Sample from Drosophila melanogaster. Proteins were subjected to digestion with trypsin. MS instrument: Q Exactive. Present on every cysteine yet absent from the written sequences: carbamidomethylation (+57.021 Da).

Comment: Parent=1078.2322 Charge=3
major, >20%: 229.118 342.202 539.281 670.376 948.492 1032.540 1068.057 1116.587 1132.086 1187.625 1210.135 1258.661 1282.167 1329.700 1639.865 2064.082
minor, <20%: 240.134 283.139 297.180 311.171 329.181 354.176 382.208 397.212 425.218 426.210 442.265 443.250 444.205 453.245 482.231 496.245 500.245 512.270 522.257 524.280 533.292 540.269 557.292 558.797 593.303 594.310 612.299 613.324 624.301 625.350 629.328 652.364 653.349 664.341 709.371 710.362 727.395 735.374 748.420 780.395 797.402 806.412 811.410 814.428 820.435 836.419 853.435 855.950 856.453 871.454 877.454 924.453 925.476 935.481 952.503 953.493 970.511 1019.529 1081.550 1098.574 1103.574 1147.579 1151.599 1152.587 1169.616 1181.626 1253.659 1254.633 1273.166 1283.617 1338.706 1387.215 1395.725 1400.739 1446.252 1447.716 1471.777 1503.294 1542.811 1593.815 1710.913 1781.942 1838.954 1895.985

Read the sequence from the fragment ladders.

Converting the precursor at m/z 1078.2322 (3+) to neutral mass gives 3231.675 Da.

From the C-terminus, the y series, with water plus one proton (19.018) as its origin:
y ion 533.292: +514.274 = a gap of unknown composition
y ion 748.420: +215.128 = maybe K + S; order not shown
y ion 877.454: +129.034 = E
y ion 948.492: +71.038 = A
y ion 1019.529: +71.037 = A
y ion 1116.587: +97.058 = P
y ion 1187.625: +71.038 = A
y ion 1258.661: +71.036 = A
y ion 1329.700: +71.039 = A
y ion 1400.739: +71.039 = A
y ion 1471.777: +71.038 = A
y ion 1542.811: +71.034 = A
y ion 1639.865: +97.054 = P
y ion 1710.913: +71.048 = A
y ion 1781.942: +71.029 = A
y ion 1838.954: +57.012 = G
y ion 1895.985: +57.031 = G
y ion 2064.082: +168.097 = maybe A + P; order not shown
The gap from the last y ion to the whole peptide (MH+) is 1168.60, which corresponds to a gap of unknown composition

b-ion ladder, read starting at the N-terminus, from a single proton (1.007):
b2 229.118: +228.111 = maybe D + L/I, or E + V, or M + P; order not shown
b3 342.202: +113.084 = L/I
b4 443.250: +101.048 = T
b5 557.292: +114.042 = N
b6 670.376: +113.084 = L/I
b7 727.395: +57.019 = G
b8 814.428: +87.033 = S
b9 871.454: +57.026 = G
b10 970.511: +99.057 = V
b ion 1098.574: +128.063 = maybe Q, or A + G; order not shown
b ion 1169.616: +71.042 = A
b ion 1593.815: +424.199 = a gap of unknown composition

What the steps support is [228.111 Da]LTNLGSGV[128.063 Da]A[168.097 Da]GGAAPAAAAAAPAAE[215.128 Da][514.274 Da]; they leave the rest open. Leu and Ile weigh the same, so both are written L.

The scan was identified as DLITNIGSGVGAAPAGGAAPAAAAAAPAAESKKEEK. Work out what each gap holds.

DL weighs 228.111, for the gap of 228.111.
GA weighs 128.059, for the gap of 128.063.
PA weighs 168.090, for the gap of 168.097.
SK weighs 215.127, for the gap of 215.128.
KEEK weighs 514.275, for the gap of 514.274.
Its calculated mass is 3231.674 Da, and the precursor gives 3231.675.

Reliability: 0.99
Peak annotations:
m/z 1032.540: y23(2+)
m/z 1282.167: y30(2+)
m/z 1639.865: y17
m/z 1116.587: y10
m/z 1132.086: y26(2+)
m/z 670.376: b6
m/z 1068.057: y24(2+)
m/z 229.118: b2
m/z 342.202: b3
m/z 1187.625: y11
m/z 1329.700: y13
m/z 948.492: y8
m/z 1258.661: y12
m/z 2064.082: y23
m/z 1210.135: y28(2+)
m/z 539.281: b5-H2O
m/z 820.435: y17(2+)
m/z 557.292: b5
m/z 1253.659: y29(2+)
m/z 1103.574: y25(2+)
m/z 1400.739: y14
m/z 1338.706: y31(2+)
m/z 653.349: b6-NH3
m/z 443.250: b4
m/z 1710.913: y18
m/z 970.511: b10
m/z 877.454: y7
m/z 540.269: b5-NH3
m/z 1471.777: y15
m/z 311.171: internal AAPA
m/z 1446.252: y33(2+)
m/z 1181.626: y27(2+)
m/z 329.181: internal ITN
m/z 1098.574: b12
m/z 558.797: y10(2+)
m/z 953.493: b10-NH3
m/z 1395.725: y32(2+)
m/z 748.420: y6
m/z 1169.616: b13
m/z 710.362: b7-NH3
m/z 853.435: b9-H2O
m/z 1895.985: y21
m/z 797.402: b8-NH3
m/z 1019.529: y9
m/z 354.176: internal PAGGA
m/z 856.453: y18(2+) M+1
m/z 1152.587: b13-NH3
m/z 453.245: internal PAAAAA
m/z 652.364: b6-H2O
m/z 240.134: internal AAP
m/z 533.292: y4
m/z 1151.599: b13-H2O
m/z 727.395: b7
m/z 855.950: y18(2+)
m/z 594.310: y11(2+)
m/z 1273.166: y30-H2O(2+)
m/z 382.208: internal PAAAA
m/z 283.139: internal PAGG
m/z 1781.942: y19
m/z 814.428: b8
m/z 952.503: b10-H2O
m/z 442.265: internal LITN
m/z 1838.954: y20
m/z 1081.550: b12-NH3
m/z 1593.815: b19
m/z 1542.811: y16
m/z 871.454: b9
m/z 1387.215: y32-NH3(2+)